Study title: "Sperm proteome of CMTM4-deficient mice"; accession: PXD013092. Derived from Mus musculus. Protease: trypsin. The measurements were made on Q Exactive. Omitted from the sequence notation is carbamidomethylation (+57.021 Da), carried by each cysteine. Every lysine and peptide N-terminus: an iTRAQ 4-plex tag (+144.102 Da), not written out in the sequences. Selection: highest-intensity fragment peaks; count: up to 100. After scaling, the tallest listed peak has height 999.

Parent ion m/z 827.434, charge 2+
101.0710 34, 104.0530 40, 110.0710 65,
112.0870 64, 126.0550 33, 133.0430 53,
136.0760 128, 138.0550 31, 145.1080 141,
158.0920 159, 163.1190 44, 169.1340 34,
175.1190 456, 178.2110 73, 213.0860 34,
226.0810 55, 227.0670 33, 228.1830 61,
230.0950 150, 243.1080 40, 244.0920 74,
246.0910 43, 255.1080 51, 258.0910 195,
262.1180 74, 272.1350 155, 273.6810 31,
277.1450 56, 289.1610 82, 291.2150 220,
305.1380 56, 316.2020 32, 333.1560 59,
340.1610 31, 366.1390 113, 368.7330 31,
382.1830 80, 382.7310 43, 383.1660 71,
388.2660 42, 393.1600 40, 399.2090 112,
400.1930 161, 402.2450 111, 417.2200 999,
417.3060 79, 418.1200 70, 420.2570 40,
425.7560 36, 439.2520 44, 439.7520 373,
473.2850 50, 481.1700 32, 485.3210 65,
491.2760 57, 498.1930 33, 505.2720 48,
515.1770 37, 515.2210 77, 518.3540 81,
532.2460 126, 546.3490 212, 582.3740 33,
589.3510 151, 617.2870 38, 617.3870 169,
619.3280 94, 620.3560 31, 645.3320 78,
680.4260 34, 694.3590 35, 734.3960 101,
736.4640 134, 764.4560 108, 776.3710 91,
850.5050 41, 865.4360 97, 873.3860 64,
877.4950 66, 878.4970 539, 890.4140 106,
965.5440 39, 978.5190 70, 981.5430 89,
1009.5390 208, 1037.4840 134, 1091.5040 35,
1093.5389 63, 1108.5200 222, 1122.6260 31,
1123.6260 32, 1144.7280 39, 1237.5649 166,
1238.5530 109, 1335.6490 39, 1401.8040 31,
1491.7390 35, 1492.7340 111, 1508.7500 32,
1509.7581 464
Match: KEAFNMIDQNR (high, 99%)
Modified residues: only the fixed ones
Chemical formula: C65[13C]6H116N20[15N]2O21S
Theoretical neutral mass: 1652.8548 Da
Bonds covered: 10 of 10
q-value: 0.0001
Ions assigned: 101.0710 imm(Q), 104.0530 imm(M), 112.0870 imm(R-NH3), 145.1080 cleaved tag, 158.0920 y1-NH3, 175.1190 y1, 243.1080 int QN, 244.0920 int DQ, 246.0910 int NM, 262.1180 int FN, 272.1350 y2-NH3, 289.1610 y2, 333.1560 int AFN, 393.1600 int FNM, 399.2090 y3-H2O, 400.1930 y3-NH3, 417.2200 y3, 417.3060 b1, 439.7520 b5 2+, 505.2720 b6 2+, 515.2210 y4-NH3, 518.3540 a2, 532.2460 y4, 546.3490 b2, 617.3870 b3, 619.3280 b8 2+, 645.3320 y5, 736.4640 a4, 764.4560 b4, 776.3710 y6, 850.5050 a5, 873.3860 y7-NH3, 878.4970 b5, 890.4140 y7, 981.5430 a6, 1009.5390 b6, 1037.4840 y8, 1108.5200 y9, 1122.6260 b7, 1123.6260 b7 iso1, 1237.5649 y10